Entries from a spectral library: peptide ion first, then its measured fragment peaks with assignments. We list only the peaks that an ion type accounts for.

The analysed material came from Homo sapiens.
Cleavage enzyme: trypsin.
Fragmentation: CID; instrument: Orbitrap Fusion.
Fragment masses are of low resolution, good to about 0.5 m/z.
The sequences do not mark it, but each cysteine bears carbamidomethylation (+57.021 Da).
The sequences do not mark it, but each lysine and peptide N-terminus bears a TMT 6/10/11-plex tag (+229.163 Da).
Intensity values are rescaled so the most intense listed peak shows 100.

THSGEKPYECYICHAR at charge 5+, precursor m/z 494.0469
<pre>
[328.9, 7] "y5++"
[371.4, 9] "b5++"
[383.3, 16] "y3+"
[457.1, 18] "y10+++"
[468.3, 17] "b2+"
[543.3, 67] "y4+"
[550.2, 100] "b10+++ or b6++"
[598.5, 51] "b7++"
[604.6, 32] "b11+++"
[636.3, 12] "y9++"
[638.3, 22] "y5-H2O+ or y13+++"
[656.2, 13] "y5+"
[685.1, 44] "y10++"
</pre>
Reliability: 99%

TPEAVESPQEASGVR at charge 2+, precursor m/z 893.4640
<pre>
[303.2, 26] "a1+"
[331.2, 88] "y3+ or b1+"
[489.2, 41] "y5+"
[557.2, 48] "b3+"
[628.3, 39] "b4+"
[727.3, 36] "b5+"
[728.5, 68] "y14++"
[843.2, 46] "y8+"
[856.3, 64] "b6+"
[930.1, 74] "y9+"
[943.2, 30] "b7+"
[1059.1, 35] "y10+"
[1158.2, 22] "y11+"
[1229.3, 31] "y12+"
[1455.6, 100] "y14+ or b12+"
</pre>
Reliability: 99%